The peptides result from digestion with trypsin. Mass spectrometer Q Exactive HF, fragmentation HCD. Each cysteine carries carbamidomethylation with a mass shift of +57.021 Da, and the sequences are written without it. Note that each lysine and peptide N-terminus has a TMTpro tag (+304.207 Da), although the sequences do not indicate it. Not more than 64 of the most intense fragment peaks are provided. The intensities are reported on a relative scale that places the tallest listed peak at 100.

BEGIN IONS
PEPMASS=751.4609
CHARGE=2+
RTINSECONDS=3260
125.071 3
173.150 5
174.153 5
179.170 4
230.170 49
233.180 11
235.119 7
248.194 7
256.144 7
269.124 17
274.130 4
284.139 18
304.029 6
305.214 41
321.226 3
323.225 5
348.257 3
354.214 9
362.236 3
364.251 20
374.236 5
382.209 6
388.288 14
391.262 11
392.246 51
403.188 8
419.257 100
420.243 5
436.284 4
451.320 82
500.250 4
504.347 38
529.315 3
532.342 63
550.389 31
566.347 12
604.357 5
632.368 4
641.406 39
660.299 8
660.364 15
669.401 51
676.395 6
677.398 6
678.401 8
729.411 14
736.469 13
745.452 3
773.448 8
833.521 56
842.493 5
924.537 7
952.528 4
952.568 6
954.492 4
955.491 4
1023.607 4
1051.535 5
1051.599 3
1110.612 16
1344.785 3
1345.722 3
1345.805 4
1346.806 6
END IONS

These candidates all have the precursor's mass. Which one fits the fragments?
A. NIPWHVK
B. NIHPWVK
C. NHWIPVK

Choose B, NIHPWVK.

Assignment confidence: 0.99
Peak identities: 419.257 [b1], 451.320 [y1], 532.342 [b2], 833.521 [y4], 669.401 [b3], 305.214 [tag ion], 641.406 [a3], 504.347 [a2], 550.389 [y2], 284.139 [internal PW], 736.469 [y3], 391.262 [a1], 256.144 [internal PW-CO], 235.119 [internal HP], 924.537 [a5], 1023.607 [a6], 952.528 [b5], 1051.599 [b6]